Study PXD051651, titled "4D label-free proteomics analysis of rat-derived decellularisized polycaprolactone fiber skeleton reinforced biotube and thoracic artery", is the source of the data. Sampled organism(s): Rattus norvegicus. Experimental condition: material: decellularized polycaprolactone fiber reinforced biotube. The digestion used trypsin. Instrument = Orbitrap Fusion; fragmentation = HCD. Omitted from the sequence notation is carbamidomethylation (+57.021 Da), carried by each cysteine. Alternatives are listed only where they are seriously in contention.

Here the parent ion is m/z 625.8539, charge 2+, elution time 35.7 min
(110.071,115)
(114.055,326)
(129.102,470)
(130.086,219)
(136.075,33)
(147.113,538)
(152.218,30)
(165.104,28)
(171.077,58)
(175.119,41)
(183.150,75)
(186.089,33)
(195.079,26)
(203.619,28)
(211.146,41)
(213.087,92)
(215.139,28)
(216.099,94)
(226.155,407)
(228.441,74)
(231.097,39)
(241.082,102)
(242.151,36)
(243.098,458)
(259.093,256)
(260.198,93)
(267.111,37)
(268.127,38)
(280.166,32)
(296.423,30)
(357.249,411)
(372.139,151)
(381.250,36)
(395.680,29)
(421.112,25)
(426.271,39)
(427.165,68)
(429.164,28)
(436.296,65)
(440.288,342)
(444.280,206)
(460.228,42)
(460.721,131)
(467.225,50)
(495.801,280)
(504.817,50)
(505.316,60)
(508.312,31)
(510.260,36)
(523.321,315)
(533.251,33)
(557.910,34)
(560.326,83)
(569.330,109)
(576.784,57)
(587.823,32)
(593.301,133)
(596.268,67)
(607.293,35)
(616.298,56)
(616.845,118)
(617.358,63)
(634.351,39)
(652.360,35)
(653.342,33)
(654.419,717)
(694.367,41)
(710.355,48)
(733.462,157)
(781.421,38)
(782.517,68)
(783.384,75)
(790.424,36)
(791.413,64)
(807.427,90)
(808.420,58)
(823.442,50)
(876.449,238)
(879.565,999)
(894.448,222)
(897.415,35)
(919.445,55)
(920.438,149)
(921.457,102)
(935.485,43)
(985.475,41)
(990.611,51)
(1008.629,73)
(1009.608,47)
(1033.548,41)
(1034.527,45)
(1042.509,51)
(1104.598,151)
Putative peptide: (+42.01)-AEEPKPISPLK
Confidence in the match: 99%
Not ruled out: none close
Formula: C57H95N13O18
Intensity explained: 70%
Backbone bonds with an ion: 9 of 10
From protein: Mitochondrial carnitine/acylcarnitine carrier protein (Slc25a20, P97521)
Precursor neutral mass: 1249.693 Da
Annotation: b1 (114.055), y1-H2O (129.102), y1-NH3 (130.086), y1 (147.113), int(PI-CO) (183.150), int(PI) (211.146), int(PK) (226.155), int(EE-CO) (231.097), int(EE-H2O) (241.082), b2 (243.098), int(EE) (259.093), y2 (260.198), y3 (357.249), b3 (372.139), y4-H2O (426.271), y8^2 (440.288), y4 (444.280), y9-H2O^2 (495.801), int(PISPL) (508.312), int(PKPIS) (523.321), y10-H2O^2 (560.326), y10^2 (569.330), parent-H2O^2 (616.845), y6 (654.419), y7 (782.517), b7 (807.427), b8-H2O (876.449), y8 (879.565), b8 (894.448), y9-H2O (990.611), b10 (1104.598)